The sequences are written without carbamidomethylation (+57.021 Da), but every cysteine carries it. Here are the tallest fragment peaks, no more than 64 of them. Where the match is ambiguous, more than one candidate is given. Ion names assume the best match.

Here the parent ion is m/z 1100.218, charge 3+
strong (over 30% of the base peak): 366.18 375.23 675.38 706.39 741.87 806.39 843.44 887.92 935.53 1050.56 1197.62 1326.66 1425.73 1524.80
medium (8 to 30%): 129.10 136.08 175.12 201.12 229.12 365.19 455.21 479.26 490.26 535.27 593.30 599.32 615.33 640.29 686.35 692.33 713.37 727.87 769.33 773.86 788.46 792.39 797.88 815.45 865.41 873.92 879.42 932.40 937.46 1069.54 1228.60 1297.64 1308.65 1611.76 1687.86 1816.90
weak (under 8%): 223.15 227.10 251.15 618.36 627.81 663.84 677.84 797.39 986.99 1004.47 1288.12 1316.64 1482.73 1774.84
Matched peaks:
175.12 → y(1)
375.23 → y(3)
490.26 → y(4)
618.36 → y(5)
675.38 → y(6)
788.46 → y(7)
935.53 → y(8)
1050.56 → y(9)
1197.62 → y(10)
599.32 → y(10)^2
1326.66 → y(11)
663.84 → y(11)^2
1425.73 → y(12)
713.37 → y(12)^2
1524.80 → y(13)
1687.86 → y(14)
1816.90 → y(15)
1228.60 → y(21)^2
229.12 → b(2)
366.18 → b(3)
479.26 → b(4)
593.30 → b(5)
706.39 → b(6)
843.44 → b(7)
1069.54 → b(9)
535.27 → b(9)^2
1297.64 → b(11)
677.84 → b(12)^2
1482.73 → b(13)
741.87 → b(13)^2
1611.76 → b(14)
806.39 → b(14)^2
1774.84 → b(15)
887.92 → b(15)^2
937.46 → b(16)^2
986.99 → b(17)^2
1308.65 → y(11)-H2O
1288.12 → y(22)-H2O^2
797.39 → b(14)-H2O^2
797.88 → b(14)-NH3^2
879.42 → b(15)-NH3^2
201.12 → a(2)
815.45 → a(7)
223.15 → internal HI-CO
227.10 → internal PE
251.15 → internal HI
365.19 → internal HIN
455.21 → internal PELD
640.29 → internal PELDGQ
136.08 → immonium Y
Likeliest peptide: VEHINLHPELDGQEYVVEFDFLGKDSIR (high)
Monoisotopic mass: 3297.6306 Da; Share of listed intensity explained: 88%; Cleavages seen: 23 of 27; Source protein: DNA topoisomerase 1 (TOP1, P11387); Residues: 509-536; Taxon: Homo sapiens; Measured neutral mass: 3297.632 Da; Stretches of unproven order: V1-E2, P8-E9, L10-D11, S26-I27

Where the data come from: Sample organism: Homo sapiens. Sample conditions: clinical group: histologically normal; time: fetal; material: testis; extract: basic reversed-phase peptide fractionation; method: basic reversed-phase fractionation, LTQ Orbitrap Elite; fraction: 10. The digesting enzyme was trypsin. Fragmentation type: HCD.